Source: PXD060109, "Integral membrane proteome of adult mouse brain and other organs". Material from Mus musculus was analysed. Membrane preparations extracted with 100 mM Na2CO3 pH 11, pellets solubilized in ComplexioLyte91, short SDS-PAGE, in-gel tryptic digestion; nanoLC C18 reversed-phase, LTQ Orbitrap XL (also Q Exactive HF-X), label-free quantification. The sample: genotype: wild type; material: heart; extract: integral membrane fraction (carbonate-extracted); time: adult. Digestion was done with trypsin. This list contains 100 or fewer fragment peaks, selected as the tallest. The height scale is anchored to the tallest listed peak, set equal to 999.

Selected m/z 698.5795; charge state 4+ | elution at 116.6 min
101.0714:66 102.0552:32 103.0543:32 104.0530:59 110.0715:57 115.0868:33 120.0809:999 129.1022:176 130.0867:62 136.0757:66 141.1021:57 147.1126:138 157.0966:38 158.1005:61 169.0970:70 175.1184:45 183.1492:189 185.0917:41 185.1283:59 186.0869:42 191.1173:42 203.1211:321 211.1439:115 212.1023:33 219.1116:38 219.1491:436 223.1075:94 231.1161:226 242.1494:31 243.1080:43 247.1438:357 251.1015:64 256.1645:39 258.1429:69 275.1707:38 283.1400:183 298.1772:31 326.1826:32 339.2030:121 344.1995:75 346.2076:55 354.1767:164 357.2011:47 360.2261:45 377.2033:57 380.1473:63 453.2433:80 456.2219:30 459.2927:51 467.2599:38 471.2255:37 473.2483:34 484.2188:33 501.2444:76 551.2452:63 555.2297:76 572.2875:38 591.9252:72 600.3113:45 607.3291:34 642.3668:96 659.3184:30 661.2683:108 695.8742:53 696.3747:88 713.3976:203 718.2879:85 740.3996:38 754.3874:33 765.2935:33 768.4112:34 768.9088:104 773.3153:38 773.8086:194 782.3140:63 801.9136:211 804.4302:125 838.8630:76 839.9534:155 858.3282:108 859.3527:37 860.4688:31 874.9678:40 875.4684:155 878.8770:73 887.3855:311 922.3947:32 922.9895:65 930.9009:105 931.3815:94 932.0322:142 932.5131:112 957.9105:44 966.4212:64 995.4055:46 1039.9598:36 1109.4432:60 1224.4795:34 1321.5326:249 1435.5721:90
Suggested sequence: FVLPANAFASPLQNPDNHC[Carbamidomethyl]FC[Propionamide]TEK (0.90)
Mods: carbamidomethylation on C19 and propionamide on C21; Monoisotopic mass: 2790.2894 Da; Intensity explained: 65%; Backbone bonds with an ion: 17 of 23; Protein match: Platelet glycoprotein 4 (Cd36, Q08857); Species: Mus musculus; Observed mass: 2790.289 Da; Order not shown by the fragments: F1-V2, P4-N6, H18-F20, T22-E23
Peak assignments: 120.08 imm F, 219.15 a2, 247.14 b2, 887.39 y14 2+, 1321.53 y10, 713.40 b7, 773.81 y12-NH3 2+, 183.15 int LP-CO, 283.14 int PAN, 129.10 y1-H2O, 354.18 int PANA, 147.11 y1, 339.20 int PLQ, 211.14 int LP, 661.27 y10 2+, 930.90 y15 2+, 642.37 b6, 1435.57 y11, 696.37 b7-NH3, 718.29 y11 2+, 453.24 int PLQN, 501.24 int PANAF, 838.86 y13 2+, 555.23 y8 2+, 878.88 y14-NH3 2+, 591.93 y14 3+, 169.10 int PA, 258.14 y2-H2O, 101.07 imm Q, 966.42 y16 2+, 551.25 y4, 782.31 y12 2+, 130.09 y1-NH3, 1109.44 y8, 141.10 int PA-CO, 110.07 imm H, 377.20 y3, 995.41 y7, 360.23 b3, 957.91 y16-NH3 2+, 243.11 int QN, 186.09 int AN, 191.12 int AF-CO, 185.09 int SP, 157.10 int SP-CO, 773.32 y12-H2O 2+, 219.11 int AF, 1039.96 y17 2+, 1224.48 y9, 212.10 int NP, 922.39 y15-NH3 2+, 102.06 imm E, 242.15 int LQ, 298.18 int SPL, 860.47 b8